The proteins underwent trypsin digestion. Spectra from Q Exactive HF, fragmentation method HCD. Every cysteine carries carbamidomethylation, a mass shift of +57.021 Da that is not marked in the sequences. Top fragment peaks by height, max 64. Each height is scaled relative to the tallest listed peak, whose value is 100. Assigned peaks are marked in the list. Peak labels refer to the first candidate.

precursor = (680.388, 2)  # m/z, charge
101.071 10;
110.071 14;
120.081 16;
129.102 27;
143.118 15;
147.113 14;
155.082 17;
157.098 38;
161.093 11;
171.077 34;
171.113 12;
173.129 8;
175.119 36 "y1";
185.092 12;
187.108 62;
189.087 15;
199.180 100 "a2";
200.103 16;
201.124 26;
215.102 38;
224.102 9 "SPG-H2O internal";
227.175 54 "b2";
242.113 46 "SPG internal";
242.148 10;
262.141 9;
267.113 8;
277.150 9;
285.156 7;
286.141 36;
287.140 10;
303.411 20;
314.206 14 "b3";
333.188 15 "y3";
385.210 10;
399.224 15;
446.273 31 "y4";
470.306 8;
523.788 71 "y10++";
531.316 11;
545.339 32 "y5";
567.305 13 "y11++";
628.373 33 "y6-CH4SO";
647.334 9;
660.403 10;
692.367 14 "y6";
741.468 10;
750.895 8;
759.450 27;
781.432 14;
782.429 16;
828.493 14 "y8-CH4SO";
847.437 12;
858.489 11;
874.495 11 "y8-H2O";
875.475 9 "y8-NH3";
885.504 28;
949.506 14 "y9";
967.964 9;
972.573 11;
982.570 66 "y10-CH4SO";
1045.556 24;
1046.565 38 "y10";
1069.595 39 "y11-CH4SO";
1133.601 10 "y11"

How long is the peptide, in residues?
13 amino acid residues.

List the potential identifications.
- LLSPGSLM[Oxidation]VLSAR (confidence 0.99)

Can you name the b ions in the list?
b2 and b3.

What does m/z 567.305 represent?
The ion observed at m/z 567.305 is y11++. It represents the last 11 residues (SPGSLMVLSAR), charge 2+.